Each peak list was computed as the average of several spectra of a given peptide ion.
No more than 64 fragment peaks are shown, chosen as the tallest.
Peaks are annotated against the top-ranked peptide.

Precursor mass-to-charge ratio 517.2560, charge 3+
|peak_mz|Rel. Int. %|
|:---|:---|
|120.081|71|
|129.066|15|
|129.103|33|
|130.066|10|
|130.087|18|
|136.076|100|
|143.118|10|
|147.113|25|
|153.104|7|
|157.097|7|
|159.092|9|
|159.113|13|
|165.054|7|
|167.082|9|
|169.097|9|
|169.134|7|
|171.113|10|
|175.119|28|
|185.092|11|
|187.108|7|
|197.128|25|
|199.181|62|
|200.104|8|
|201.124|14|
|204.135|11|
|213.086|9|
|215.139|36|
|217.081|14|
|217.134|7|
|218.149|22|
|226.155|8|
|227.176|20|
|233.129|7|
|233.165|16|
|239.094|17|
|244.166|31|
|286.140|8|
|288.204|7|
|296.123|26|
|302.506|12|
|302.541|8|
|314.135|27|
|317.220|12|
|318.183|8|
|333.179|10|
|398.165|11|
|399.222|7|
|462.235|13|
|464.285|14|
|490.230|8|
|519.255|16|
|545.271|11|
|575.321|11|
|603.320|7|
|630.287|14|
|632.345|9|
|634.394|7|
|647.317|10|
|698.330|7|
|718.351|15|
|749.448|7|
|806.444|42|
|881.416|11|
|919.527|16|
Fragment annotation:
147.113  y1
218.149  y2
333.179  y3
519.255  y4
647.317  y5
718.351  y6
881.416  y7
129.103  y1-H2O
130.087  y1-NH3
201.124  y2-NH3
630.287  y5-NH3
215.139  a2
296.123  int(PSE-H2O)
314.135  int(PSE)
136.076  imm. Y
159.092  imm. W
Leading candidate: EIPSEIYAQWDAK (near certain, 99%)
Modifications: none | Elemental formula: C71H104N16O23 | Calculated mass: 1548.7460 Da | Bond coverage: 7 of 12 | Order not shown by the fragments: E1-I6

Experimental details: The specimen is from Escherichia coli. Spectra were acquired by HCD fragmentation.